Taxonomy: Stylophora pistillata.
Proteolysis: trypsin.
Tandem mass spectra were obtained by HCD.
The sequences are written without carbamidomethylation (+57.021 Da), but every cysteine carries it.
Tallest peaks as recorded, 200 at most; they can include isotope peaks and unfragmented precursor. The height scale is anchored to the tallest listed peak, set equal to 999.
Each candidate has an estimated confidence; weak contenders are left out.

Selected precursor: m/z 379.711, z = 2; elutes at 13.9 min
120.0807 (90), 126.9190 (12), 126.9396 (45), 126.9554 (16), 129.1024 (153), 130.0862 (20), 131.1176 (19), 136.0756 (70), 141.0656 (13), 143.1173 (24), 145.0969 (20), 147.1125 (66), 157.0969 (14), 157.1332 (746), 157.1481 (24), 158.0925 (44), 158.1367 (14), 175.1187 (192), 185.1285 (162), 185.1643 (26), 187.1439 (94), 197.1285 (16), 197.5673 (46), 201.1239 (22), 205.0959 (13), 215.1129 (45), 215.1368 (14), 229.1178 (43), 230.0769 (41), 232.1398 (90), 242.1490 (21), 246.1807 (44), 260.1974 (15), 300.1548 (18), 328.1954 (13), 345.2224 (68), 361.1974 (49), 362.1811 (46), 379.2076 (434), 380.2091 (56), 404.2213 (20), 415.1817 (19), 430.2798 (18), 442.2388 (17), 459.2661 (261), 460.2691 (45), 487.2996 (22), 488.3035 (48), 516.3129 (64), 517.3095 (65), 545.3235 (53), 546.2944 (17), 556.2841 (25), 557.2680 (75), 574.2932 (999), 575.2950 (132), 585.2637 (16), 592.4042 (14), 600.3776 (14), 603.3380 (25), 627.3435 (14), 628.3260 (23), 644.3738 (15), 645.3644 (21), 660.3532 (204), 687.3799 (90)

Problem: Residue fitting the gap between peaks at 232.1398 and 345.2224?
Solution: Delta = 113.0826; match: leucine or isoleucine (L/I) (residue mass 113.0841).

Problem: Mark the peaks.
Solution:
y1+: 175.1187
y2+: 232.1398
y3+: 345.2224
y4+: 459.2661
y5+: 574.2932
y6+: 687.3799
b2+: 185.1285
b3+: 300.1548
y1-NH3+: 158.0925
y2-NH3+: 215.1129
y3-NH3+: 328.1954
y4-NH3+: 442.2388
y5-H2O+: 556.2841
y5-NH3+: 557.2680
a2+: 157.1332
int LD-CO: 201.1239
int LD: 229.1178
int DN: 230.0769
a2+ isotope: 158.1367
y4+ isotope: 460.2691
y5+ isotope: 575.2950

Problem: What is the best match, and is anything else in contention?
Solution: ALDNLGR
How sure: secure, 99%

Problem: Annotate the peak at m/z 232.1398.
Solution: The peak at m/z 232.1398 comes from y2+, that is, the last 2 residues (GR), charge 1+.

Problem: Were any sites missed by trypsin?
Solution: It has none.

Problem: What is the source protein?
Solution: Outer dynein arm-docking complex subunit 4 (Ttc25, A0A2B4RV73), residues 365 to 371.